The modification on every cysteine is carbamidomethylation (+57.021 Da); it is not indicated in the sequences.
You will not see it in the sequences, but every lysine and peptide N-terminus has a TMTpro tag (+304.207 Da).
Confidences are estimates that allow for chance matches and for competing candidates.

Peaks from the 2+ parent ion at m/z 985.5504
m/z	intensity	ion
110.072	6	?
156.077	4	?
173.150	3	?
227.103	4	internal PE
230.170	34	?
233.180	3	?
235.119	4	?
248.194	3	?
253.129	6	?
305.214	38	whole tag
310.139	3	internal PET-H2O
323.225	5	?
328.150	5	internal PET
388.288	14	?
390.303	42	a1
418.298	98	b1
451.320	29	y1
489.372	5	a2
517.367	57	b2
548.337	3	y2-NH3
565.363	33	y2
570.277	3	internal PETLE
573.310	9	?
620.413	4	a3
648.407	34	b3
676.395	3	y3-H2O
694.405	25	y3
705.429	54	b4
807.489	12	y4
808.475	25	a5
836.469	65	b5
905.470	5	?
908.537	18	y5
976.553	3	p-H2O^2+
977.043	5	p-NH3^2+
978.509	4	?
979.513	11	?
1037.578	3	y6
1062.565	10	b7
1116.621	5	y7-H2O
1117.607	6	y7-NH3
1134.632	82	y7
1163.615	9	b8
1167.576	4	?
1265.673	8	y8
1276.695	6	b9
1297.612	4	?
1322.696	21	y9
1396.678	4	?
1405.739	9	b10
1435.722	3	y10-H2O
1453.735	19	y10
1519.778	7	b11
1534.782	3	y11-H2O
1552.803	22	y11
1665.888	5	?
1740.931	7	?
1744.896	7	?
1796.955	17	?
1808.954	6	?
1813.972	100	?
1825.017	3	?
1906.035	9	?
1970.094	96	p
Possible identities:
1) IVMGMPETLENK (0.99)
Theoretical neutral mass: 1969.0874 Da; Bonds covered: 11 of 11; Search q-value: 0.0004

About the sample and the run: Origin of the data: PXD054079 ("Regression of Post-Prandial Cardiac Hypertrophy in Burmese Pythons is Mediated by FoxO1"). The sample comes from Python bivittatus. Sample details: material: heart ventricle tissue; mixed: pooled feeding timepoints (TMT multiplex). Enzyme used for proteolysis: trypsin. Instrument of acquisition: Q Exactive HF-X. Where isotope peaks gave a fragment's charge, it was converted to its singly charged m/z.